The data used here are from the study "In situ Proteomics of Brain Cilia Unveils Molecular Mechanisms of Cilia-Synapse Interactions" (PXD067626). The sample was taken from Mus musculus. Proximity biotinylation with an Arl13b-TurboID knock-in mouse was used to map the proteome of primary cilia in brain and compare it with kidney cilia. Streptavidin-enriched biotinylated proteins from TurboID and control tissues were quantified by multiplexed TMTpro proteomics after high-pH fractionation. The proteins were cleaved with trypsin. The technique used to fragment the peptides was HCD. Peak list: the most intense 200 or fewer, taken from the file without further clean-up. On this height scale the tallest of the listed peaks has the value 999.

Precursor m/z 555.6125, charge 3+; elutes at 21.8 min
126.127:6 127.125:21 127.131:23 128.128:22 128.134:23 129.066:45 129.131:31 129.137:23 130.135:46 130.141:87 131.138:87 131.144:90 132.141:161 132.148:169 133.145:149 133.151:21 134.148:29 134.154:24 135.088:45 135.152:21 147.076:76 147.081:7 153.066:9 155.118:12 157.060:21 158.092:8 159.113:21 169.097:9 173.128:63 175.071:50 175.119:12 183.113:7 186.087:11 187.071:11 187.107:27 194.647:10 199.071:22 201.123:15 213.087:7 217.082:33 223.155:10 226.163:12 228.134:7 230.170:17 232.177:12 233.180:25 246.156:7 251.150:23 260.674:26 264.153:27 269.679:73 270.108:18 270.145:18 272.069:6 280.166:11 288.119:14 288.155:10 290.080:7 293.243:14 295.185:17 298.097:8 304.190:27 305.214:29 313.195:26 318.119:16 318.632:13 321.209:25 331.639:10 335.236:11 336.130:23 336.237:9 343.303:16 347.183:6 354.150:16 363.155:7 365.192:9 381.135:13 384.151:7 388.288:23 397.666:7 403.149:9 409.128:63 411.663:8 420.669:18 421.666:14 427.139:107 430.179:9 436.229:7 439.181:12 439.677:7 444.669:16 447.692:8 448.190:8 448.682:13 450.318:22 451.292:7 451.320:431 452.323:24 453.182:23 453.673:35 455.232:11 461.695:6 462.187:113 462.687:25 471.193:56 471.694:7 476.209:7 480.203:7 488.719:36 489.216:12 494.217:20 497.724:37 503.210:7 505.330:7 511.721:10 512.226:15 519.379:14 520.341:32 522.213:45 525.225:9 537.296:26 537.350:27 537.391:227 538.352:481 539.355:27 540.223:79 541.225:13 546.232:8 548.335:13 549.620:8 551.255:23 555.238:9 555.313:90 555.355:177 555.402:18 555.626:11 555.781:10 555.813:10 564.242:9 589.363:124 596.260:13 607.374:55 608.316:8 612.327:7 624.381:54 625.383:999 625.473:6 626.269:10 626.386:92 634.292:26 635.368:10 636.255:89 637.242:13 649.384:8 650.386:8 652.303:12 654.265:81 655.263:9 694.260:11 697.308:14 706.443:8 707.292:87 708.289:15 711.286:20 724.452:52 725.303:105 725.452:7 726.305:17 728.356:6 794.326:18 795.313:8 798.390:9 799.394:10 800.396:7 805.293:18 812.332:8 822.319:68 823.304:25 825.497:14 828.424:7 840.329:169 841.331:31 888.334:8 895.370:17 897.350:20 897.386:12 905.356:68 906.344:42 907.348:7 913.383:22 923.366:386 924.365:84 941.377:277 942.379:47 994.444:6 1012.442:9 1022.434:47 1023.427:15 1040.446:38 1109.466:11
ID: EC(cam)HLNADTVSSK(tmtpro) (firm)
Elemental formula: C62[13C]7H114N18[15N]2O25S
Precursor error: -0.2 ppm
Cleavages seen: 10 of 11
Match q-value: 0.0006
From protein: AP-2 complex subunit beta (Ap2b1, Q9DBG3)
Protein positions: 856-867
Species: Mus musculus
Residues whose order the peaks leave open: E1-C2
Annotation:
| m/z | ion |
|---|---|
| 126.127 | reporter ion |
| 127.125 | reporter ion |
| 127.131 | reporter ion |
| 128.128 | reporter ion |
| 128.134 | reporter ion |
| 129.131 | reporter ion |
| 129.137 | reporter ion |
| 130.135 | reporter ion |
| 130.141 | reporter ion |
| 131.138 | reporter ion |
| 131.144 | reporter ion |
| 132.141 | reporter ion |
| 132.148 | reporter ion |
| 133.145 | reporter ion |
| 133.151 | reporter ion |
| 134.148 | reporter ion |
| 134.154 | reporter ion |
| 135.152 | reporter ion |
| 147.076 | int. SS-CO |
| 157.060 | int. SS-H2O |
| 158.092 | int. NA-CO |
| 159.113 | int. VS-CO |
| 169.097 | int. VS-H2O |
| 173.128 | int. TV-CO |
| 175.071 | int. SS |
| 183.113 | int. TV-H2O |
| 186.087 | int. NA |
| 187.071 | int. AD |
| 187.107 | int. VS |
| 199.071 | int. DT-H2O |
| 201.123 | int. TV |
| 217.082 | int. DT |
| 223.155 | int. HL-CO |
| 226.163 | y1^2+ |
| 228.134 | int. LN |
| 251.150 | int. HL |
| 260.674 | y2-H2O^2+ |
| 269.679 | y2^2+ |
| 270.108 | int. ADT-H2O |
| 270.145 | int. TVS-H2O |
| 272.069 | b2-H2O |
| 288.119 | int. ADT |
| 288.155 | int. TVS |
| 290.080 | b2 |
| 298.097 | int. C(cam)H |
| 304.190 | y3-H2O^2+ |
| 305.214 | cleaved tag |
| 313.195 | y3^2+ |
| 318.632 | b5-H2O^2+ |
| 354.150 | b6-H2O^2+ |
| 363.155 | b6^2+ |
| 365.192 | int. HLN |
| 409.128 | b3-H2O |
| 411.663 | b7-H2O^2+ |
| 420.669 | b7^2+ |
| 427.139 | b3 |
| 436.229 | int. HLNA |
| 451.320 | y1 |
| 452.323 | y1 M+1 |
| 462.187 | b8-H2O^2+ |
| 462.687 | b8-H2O^2+ M+1 |
| 471.193 | b8^2+ |
| 471.694 | b8^2+ M+1 |
| 511.721 | b9-H2O^2+ |
| 512.226 | a4 |
| 520.341 | y2-H2O |
| 522.213 | b4-H2O |
| 525.225 | int. C(cam)HLN |
| 538.352 | y2 |
| 539.355 | y2 M+1 |
| 540.223 | b4 |
| 541.225 | b4 M+1 |
| 564.242 | b10^2+ |
| 607.374 | y3-H2O |
| 625.383 | y3 |
| 626.269 | a5 |
| 626.386 | y3 M+1 |
| 636.255 | b5-H2O |
| 637.242 | b5-NH3 |
| 654.265 | b5 |
| 655.263 | b5 M+1 |
| 697.308 | a6 |
| 706.443 | y4-H2O |
| 707.292 | b6-H2O |
| 708.289 | b6-H2O M+1 |
| 724.452 | y4 |
| 725.303 | b6 |
| 725.452 | y4 M+1 |
| 726.305 | b6 M+1 |
| 812.332 | a7 |
| 822.319 | b7-H2O |
| 823.304 | b7-NH3 |
| 825.497 | y5 |
| 840.329 | b7 |
| 841.331 | b7 M+1 |
| 913.383 | a8 |
| 923.366 | b8-H2O |
| 924.365 | b8-H2O M+1 |
| 941.377 | b8 |
| 942.379 | b8 M+1 |
| 1022.434 | b9-H2O |
| 1040.446 | b9 |
| 1109.466 | b10-H2O |